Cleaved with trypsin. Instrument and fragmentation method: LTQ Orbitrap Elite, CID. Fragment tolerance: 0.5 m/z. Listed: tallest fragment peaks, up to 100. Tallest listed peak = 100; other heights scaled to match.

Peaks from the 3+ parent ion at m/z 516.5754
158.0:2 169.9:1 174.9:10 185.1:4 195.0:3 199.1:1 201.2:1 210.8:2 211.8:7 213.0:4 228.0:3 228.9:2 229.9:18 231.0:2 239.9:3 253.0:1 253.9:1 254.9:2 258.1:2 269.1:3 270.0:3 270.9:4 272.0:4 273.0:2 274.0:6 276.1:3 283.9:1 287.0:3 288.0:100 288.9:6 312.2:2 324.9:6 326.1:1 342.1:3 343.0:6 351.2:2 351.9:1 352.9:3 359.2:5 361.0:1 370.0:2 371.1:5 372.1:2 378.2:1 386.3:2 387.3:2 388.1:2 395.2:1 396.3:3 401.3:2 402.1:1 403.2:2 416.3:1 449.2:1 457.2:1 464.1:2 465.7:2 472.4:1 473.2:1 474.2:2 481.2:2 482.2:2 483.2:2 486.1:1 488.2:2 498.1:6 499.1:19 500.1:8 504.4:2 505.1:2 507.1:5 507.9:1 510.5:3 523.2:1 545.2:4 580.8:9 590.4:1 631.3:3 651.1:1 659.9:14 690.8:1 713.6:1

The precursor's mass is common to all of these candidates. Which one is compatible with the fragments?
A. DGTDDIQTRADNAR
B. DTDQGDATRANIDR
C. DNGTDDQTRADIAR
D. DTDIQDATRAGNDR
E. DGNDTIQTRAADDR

Selected: C, DNGTDDQTRADIAR.

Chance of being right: 0.99
Ions assigned: 174.9 y1+, 229.9 b2+, 287.0 b3+, 359.2 y3+, 465.7 y8++, 474.2 y4+, 545.2 y5+, 580.8 y10++, 631.3 y11++, 659.9 y12++